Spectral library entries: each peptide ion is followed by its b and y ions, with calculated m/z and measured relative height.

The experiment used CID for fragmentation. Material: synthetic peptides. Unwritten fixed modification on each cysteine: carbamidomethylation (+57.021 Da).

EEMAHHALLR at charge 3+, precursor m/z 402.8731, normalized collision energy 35
175.119 88 y1
236.666 106 y4²⁺
259.092 105 b2
288.203 115 y2
305.195 388 y5²⁺
373.725 798 y6²⁺
401.287 71 y3
409.243 999 y7²⁺
460.208 38 b8²⁺
472.324 243 y4
474.763 598 y8²⁺
516.750 20 b9²⁺
598.229 22 b5
609.383 92 y5
735.288 11 b6
817.479 2 y7

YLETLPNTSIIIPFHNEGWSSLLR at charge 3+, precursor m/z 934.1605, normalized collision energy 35
277.155 11 b2
401.287 2 y3
406.197 14 b3
474.251 9 y8²⁺
488.319 2 y4
507.245 12 b4
531.272 6 y9²⁺
575.351 12 y5
599.802 8 y10²⁺
620.329 53 b5
673.336 11 y11²⁺
717.382 5 b6
721.862 88 y12²⁺
761.430 7 y6
778.404 22 y13²⁺
818.452 10 y7
831.425 5 b7
834.946 18 y14²⁺
870.472 11 b15²⁺
891.489 25 y15²⁺
927.493 1 b16²⁺
947.495 2 y8
992.015 4 b17²⁺
1019.504 7 b9
1020.525 6 b18²⁺
1042.550 13 y18²⁺
1061.537 5 y9
1091.076 999 y19²⁺
1113.565 2 b19²⁺
1132.589 3 b10
1147.618 73 y20²⁺
1157.081 2 b20²⁺
1198.142 140 y21²⁺
1198.596 140 y10
1200.597 2 b21²⁺
1245.672 8 b11
1262.663 152 y22²⁺
1313.681 2 b23²⁺
1319.205 7 y23²⁺
1345.665 4 y11
1358.757 6 b12
1442.718 20 y12
1555.802 5 y13
1602.878 1 b14
1668.886 2 y14
1781.970 2 y15

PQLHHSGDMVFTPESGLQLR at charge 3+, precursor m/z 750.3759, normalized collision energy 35
226.119 7 b2
265.176 3 y4²⁺
288.203 20 y2
307.164 1 b5²⁺
337.203 3 y6²⁺
339.203 23 b3
350.680 4 b6²⁺
379.191 8 b7²⁺
401.725 8 y7²⁺
416.262 33 y3
436.704 78 b8²⁺
450.251 284 y8²⁺
476.262 11 b4
500.775 53 y9²⁺
502.224 141 b9²⁺
529.346 28 y4
551.759 456 b10²⁺
574.309 35 y10²⁺
586.367 95 y5
613.320 38 b5
625.293 274 b11²⁺
673.399 97 y6
675.817 999 b12²⁺
689.363 13 y12²⁺
700.353 17 b6
724.343 25 b13²⁺
757.374 19 b7
775.388 8 y14²⁺
788.864 88 b14²⁺
802.442 61 y7
818.904 18 y15²⁺
832.380 78 b15²⁺
860.891 28 b16²⁺
872.401 25 b8
887.433 93 y16²⁺
899.495 806 y8
917.433 53 b17²⁺
955.963 27 y17²⁺
981.462 35 b18²⁺
1000.542 342 y9
1003.441 47 b9
1012.505 12 y18²⁺
1038.004 35 b19²⁺
1102.510 107 b10
1147.611 151 y10
1246.679 26 y11
1249.578 45 b11
1350.626 61 b12
1377.719 9 y12

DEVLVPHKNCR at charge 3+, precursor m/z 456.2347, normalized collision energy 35
168.078 1 y2²⁺
175.119 25 y1
225.100 1 y3²⁺
245.077 999 b2
289.147 21 y4²⁺
344.145 407 b3
357.677 382 y5²⁺
395.708 6 b7²⁺
406.203 822 y6²⁺
449.193 40 y3
455.737 2 y7²⁺
457.229 2 b4
459.756 1 b8²⁺
516.777 4 b9²⁺
556.298 49 b5
577.287 42 y4
596.793 2 b10²⁺
626.335 16 y10²⁺
653.350 1 b6
714.346 21 y5
790.409 5 b7
811.399 42 y6
910.468 1 y7
918.504 1 b8

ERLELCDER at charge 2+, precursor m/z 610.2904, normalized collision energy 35
175.119 29 y1
286.151 48 b2
290.113 1 y4²⁺
304.162 693 y2
321.184 2 b5²⁺
346.655 1 y5²⁺
399.235 8 b3
401.200 3 b6²⁺
411.177 1 y6²⁺
419.188 12 y3
458.713 2 b7²⁺
467.719 2 y7²⁺
523.235 1 b8²⁺
528.278 50 b4
545.769 262 y8²⁺
579.219 29 y4
641.362 16 b5
692.303 75 y5
801.392 16 b6
821.346 20 y6
916.419 999 b7
934.430 54 y7
1045.462 54 b8
1090.531 1 y8